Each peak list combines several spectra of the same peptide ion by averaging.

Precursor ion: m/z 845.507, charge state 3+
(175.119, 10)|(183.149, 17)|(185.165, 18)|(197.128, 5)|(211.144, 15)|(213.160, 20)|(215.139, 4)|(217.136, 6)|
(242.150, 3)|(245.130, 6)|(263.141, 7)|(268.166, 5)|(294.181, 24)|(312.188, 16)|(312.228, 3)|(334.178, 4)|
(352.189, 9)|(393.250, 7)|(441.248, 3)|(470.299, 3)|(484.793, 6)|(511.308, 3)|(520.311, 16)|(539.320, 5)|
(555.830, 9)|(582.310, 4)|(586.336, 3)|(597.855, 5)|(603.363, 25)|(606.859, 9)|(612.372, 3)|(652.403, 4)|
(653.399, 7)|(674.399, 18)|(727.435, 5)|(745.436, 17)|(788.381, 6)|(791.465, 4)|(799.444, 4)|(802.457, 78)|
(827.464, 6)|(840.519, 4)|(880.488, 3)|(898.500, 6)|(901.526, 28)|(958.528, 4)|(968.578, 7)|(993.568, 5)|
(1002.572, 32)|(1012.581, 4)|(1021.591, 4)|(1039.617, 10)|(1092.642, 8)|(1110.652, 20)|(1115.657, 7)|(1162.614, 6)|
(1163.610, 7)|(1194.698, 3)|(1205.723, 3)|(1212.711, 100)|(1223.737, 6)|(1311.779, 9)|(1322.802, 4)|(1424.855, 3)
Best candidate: VIVGTSIGLQAAIVPLTVGAAPFIAR, 99%
Modified residues: none; Bond coverage: 18 of 25; From protein: D-methionine transport system permease protein MetI (metI, P31547); Protein positions: 81-106; Organism: Escherichia coli; Order not shown by the fragments: V1-I2, G4-T5, S6-G8, P22-A25
Explained peaks:
(175.119, 10) (y1)|(183.149, 17) (int(PL-CO))|(185.165, 18) (a2)|(197.128, 5) (int(VP))|(211.144, 15) (int(PL))|(213.160, 20) (b2)|(215.139, 4) (int(LT))|(217.136, 6) (int(PF-CO))|
(242.150, 3) (int(LQ))|(245.130, 6) (int(PF))|(263.141, 7) (none)|(268.166, 5) (none)|(294.181, 24) (int(PLT-H2O))|(312.188, 16) (int(PLT))|(312.228, 3) (b3)|(334.178, 4) (none)|
(352.189, 9) (none)|(393.250, 7) (none)|(441.248, 3) (none)|(470.299, 3) (b5)|(484.793, 6) (none)|(511.308, 3) (none)|(520.311, 16) (none)|(539.320, 5) (b6-H2O)|
(555.830, 9) (none)|(582.310, 4) (none)|(586.336, 3) (y5-NH3)|(597.855, 5) (y12-H2O++)|(603.363, 25) (y5)|(606.859, 9) (y12++)|(612.372, 3) (none)|(652.403, 4) (b7-H2O)|
(653.399, 7) (none)|(674.399, 18) (y6)|(727.435, 5) (b8)|(745.436, 17) (y7)|(788.381, 6) (none)|(791.465, 4) (none)|(799.444, 4) (none)|(802.457, 78) (y8)|
(827.464, 6) (none)|(840.519, 4) (b9)|(880.488, 3) (none)|(898.500, 6) (none)|(901.526, 28) (y9)|(958.528, 4) (none)|(968.578, 7) (b10)|(993.568, 5) (none)|
(1002.572, 32) (y10)|(1012.581, 4) (none)|(1021.591, 4) (none)|(1039.617, 10) (b11)|(1092.642, 8) (b12-H2O)|(1110.652, 20) (b12)|(1115.657, 7) (y11)|(1162.614, 6) (none)|
(1163.610, 7) (none)|(1194.698, 3) (y12-H2O)|(1205.723, 3) (b13-H2O)|(1212.711, 100) (y12)|(1223.737, 6) (b13)|(1311.779, 9) (y13)|(1322.802, 4) (b14)|(1424.855, 3) (y14)

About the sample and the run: Organism: Escherichia coli. Note that fragmentation was by HCD.